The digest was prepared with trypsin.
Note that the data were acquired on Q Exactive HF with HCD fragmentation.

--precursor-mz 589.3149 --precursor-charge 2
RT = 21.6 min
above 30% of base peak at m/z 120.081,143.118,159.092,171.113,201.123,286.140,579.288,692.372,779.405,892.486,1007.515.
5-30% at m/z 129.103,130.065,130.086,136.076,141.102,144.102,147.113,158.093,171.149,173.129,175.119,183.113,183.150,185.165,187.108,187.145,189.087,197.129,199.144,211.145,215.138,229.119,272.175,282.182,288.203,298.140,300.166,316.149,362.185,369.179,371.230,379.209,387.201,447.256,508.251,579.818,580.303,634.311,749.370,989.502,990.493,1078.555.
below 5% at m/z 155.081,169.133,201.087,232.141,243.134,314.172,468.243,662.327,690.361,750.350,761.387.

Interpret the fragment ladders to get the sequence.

The precursor appears at m/z 589.3149 with charge 2+; its neutral mass is 1176.615 Da.

Starting from water plus a proton (19.018), the y series reads from the C-terminus:
y1 175.119: +156.101 = R
y2 232.141: +57.022 = G
y3 379.209: +147.068 = F
y4 508.251: +129.042 = E
y5 579.288: +71.037 = A
y6 692.372: +113.084 = L/I
y7 779.405: +87.033 = S
y8 892.486: +113.081 = L/I
y9 1007.515: +115.029 = D
y10 1078.555: +71.040 = A
Last y ion to MH+: 99.07 = V

Starting from a proton (1.007), the b series reads from the N-terminus:
b2 171.113: +170.106 = possibly A + V, or G + L/I
b3 286.140: +115.027 = D

The matching peptide is VADLSLAEFGR; 1176.614 Da is its calculated mass. The masses do not tell L from I, so that choice is not read from the ladders.

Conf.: 0.99
Fragment annotation:
120.081 imm F
143.118 a2
158.093 y1-NH3
171.113 b2
173.129 int LS-CO
175.119 y1
183.113 int LS-H2O
201.087 int AE
201.123 int LS
229.119 int DL
232.141 y2
286.140 b3
298.140 int DLS-H2O
314.172 int LAE
316.149 int DLS
362.185 y3-NH3
379.209 y3
468.243 b5-H2O
508.251 y4
579.288 y5
580.303 prec-H2O 2+
692.372 y6
761.387 y7-H2O
779.405 y7
892.486 y8
989.502 y9-H2O
990.493 y9-NH3
1007.515 y9
1078.555 y10